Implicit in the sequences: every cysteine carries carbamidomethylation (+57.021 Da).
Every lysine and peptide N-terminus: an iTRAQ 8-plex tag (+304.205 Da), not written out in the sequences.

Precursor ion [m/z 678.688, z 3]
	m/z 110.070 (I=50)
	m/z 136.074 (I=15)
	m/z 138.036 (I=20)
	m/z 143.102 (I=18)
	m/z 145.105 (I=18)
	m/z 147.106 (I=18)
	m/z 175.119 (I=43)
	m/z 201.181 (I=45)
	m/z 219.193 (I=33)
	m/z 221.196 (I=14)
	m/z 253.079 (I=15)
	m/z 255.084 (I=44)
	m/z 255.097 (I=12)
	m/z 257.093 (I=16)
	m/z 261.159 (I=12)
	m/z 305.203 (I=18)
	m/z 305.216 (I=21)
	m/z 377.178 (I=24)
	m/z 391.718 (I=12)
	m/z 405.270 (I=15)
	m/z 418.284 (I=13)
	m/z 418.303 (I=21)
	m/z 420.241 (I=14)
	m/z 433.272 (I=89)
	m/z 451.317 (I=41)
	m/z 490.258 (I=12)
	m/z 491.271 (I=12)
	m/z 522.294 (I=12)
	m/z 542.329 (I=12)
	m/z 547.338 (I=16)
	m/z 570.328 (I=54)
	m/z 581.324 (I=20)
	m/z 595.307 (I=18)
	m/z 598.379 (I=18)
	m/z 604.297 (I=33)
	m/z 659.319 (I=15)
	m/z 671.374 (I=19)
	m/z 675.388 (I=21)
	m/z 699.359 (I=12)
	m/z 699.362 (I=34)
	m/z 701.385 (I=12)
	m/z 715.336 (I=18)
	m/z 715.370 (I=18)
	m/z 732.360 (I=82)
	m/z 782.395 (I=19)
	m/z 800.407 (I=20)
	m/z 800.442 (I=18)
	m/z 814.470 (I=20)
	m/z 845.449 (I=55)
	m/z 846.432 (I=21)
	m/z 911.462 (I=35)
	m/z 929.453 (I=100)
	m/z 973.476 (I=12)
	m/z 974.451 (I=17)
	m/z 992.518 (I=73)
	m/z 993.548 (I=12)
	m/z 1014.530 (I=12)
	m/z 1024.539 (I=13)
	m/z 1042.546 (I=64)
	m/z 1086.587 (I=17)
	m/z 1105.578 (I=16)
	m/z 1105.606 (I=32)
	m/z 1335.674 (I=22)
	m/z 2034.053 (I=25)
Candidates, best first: {"QHETELFLQNLSDR": "near certain, 99%"}
Formula: C81[13C]7H140N25[15N]O29
Bonds covered: 12 of 13
Order not fixed by the main ion series: S12-D13
Fragment ions: 175.119 [y1], 377.178 [y3], 490.258 [y4], 604.297 [y5], 732.360 [y6], 845.449 [y7], 992.518 [y8], 1105.606 [y9], 1335.674 [y11], 433.272 [b1], 570.328 [b2], 699.362 [b3], 800.407 [b4], 929.453 [b5], 1042.546 [b6], 595.307 [b7 2+], 715.336 [y6-NH3], 782.395 [b4-H2O], 911.462 [b5-H2O], 1024.539 [b6-H2O], 405.270 [a1], 542.329 [a2], 671.374 [a3], 2034.053 [parent], 261.159 [int LF], 110.070 [immonium H]

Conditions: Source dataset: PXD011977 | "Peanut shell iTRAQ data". The specimen is from Arachis hypogaea. Sample conditions: run type: fraction series; material: shell; extract: high-pH reversed-phase peptide fraction; itraq channels: mixed treatment conditions. For digestion, trypsin was used. Run on TripleTOF 5600.